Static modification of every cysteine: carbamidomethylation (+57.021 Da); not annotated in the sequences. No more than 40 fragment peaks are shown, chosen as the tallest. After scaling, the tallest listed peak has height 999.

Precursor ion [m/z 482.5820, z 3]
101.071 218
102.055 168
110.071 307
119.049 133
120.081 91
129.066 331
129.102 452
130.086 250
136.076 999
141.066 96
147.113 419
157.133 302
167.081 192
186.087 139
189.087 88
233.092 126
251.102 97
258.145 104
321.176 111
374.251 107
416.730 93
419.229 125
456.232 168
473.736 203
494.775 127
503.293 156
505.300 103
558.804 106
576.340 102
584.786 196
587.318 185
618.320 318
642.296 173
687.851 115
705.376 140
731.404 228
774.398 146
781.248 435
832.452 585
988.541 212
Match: AGGSGGAGVTLDEARK (prob. 0.99)
Mass error: -2.0 ppm | Matched intensity: 50% | Bond coverage: 12 of 15 | Protein: ATPase family AAA domain-containing protein 2B (ATAD2B, Q9ULI0) | Location: 58-73 | Species: Homo sapiens | Neutral mass: 1444.724 Da | Order not fixed by the main ion series: G6-A7, G8-V9, A14-R15
Labelled peaks: {"y1+": 147.113, "y3+": 374.251, "y4+": 503.293, "y5+": 618.320, "y6+": 731.404, "y7+": 832.452, "y7++": 416.730, "y9+": 988.541, "y9++": 494.775, "y11++": 558.804, "y12++": 587.318, "y15++": 687.851, "b2+": 129.066, "b3+": 186.087, "y1-H2O+": 129.102, "y1-NH3+": 130.086, "a2+": 101.071, "internal-GVT": 258.145, "immonium E": 102.055}

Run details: The sample originates from Homo sapiens. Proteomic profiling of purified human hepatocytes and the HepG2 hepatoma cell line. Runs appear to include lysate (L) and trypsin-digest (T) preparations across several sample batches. The sample: method: Q Exactive, LC-MS/MS. Proteolysis was carried out with trypsin. Dissociation method: HCD.